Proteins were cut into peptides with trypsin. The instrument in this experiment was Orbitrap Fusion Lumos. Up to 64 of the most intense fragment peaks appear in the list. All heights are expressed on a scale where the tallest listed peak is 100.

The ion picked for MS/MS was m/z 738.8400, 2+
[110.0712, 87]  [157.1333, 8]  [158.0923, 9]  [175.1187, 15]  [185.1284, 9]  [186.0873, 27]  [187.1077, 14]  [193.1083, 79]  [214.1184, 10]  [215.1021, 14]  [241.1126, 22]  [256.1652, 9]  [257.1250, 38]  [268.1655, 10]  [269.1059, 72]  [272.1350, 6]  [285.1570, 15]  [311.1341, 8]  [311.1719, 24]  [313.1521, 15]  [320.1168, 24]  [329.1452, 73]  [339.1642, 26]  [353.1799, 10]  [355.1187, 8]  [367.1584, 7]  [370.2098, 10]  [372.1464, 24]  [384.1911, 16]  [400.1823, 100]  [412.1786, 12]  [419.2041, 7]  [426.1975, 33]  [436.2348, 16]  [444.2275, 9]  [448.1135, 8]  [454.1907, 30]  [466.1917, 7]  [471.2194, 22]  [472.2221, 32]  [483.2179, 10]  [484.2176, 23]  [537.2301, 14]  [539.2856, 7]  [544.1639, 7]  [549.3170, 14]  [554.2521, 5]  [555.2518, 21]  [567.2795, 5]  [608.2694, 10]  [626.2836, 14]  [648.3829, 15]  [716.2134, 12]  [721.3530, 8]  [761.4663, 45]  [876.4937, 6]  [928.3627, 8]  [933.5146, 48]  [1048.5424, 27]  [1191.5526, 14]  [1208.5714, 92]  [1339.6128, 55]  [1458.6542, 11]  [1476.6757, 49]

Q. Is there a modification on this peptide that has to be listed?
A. Yes, it has carbamidomethylation on C3.

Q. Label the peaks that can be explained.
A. y1 +R 175.1187; y3 +FN 436.2348; y4 +I 549.3170; y5 +V 648.3829; y6 +I 761.4663; y7 +D 876.4937; y8 +G 933.5146; y9 +D 1048.5424; y10 +C[Carbamidomethyl] 1208.5714; y11 +M 1339.6128; b2 +HM 269.1059; b4 +C[Carbamidomethyl]D 544.1639; b6 +GD 716.2134; b8 +IV 928.3627; y1-NH3 158.0923; y2-NH3 272.1350; y3-NH3 419.2041; y10-NH3 1191.5526; a2 241.1126; precursor 1476.6757; internal C[Carbamidomethyl]DGD 448.1135; immonium H 110.0712

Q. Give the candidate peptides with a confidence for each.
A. HMC[Carbamidomethyl]DGDIVIFNR
Certainty: firm

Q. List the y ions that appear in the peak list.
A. y1, y3, y4, y5, y6, y7, y8, y9, y10 and y11.

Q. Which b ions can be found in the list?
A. b2, b4, b6 and b8.

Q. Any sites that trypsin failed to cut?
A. No missed cleavages.